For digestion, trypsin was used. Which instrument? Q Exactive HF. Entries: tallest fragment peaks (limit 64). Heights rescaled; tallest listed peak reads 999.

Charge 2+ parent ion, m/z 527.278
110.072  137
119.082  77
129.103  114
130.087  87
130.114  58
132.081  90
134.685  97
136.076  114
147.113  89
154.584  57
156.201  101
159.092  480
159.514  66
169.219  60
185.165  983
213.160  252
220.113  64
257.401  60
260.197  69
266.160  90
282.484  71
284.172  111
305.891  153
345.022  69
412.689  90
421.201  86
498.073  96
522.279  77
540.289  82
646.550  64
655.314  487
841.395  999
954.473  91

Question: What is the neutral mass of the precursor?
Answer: Taking the proton mass 1.00728 off the m/z and then multiplying by 2 gives 1052.541 Da.

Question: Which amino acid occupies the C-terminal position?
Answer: Lysine, written K.

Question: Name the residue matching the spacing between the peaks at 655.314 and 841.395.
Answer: The spacing comes out at 186.081. That corresponds to tryptophan (W), residue mass 186.079.

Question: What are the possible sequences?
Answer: VLWDQQHK
Reliability: firm
Other candidates: nothing close

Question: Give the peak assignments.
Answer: y1 at 147.113, y2 at 284.172, y4 at 540.289, y5 at 655.314, y6 at 841.395, y6++ at 421.201, y7 at 954.473, b2 at 213.160, y1-H2O at 129.103, y1-NH3 at 130.087, y2-H2O at 266.160, y4-H2O at 522.279, y6-NH3++ at 412.689, a2 at 185.165, H immonium at 110.072, W immonium at 159.092

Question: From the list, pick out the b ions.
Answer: b2.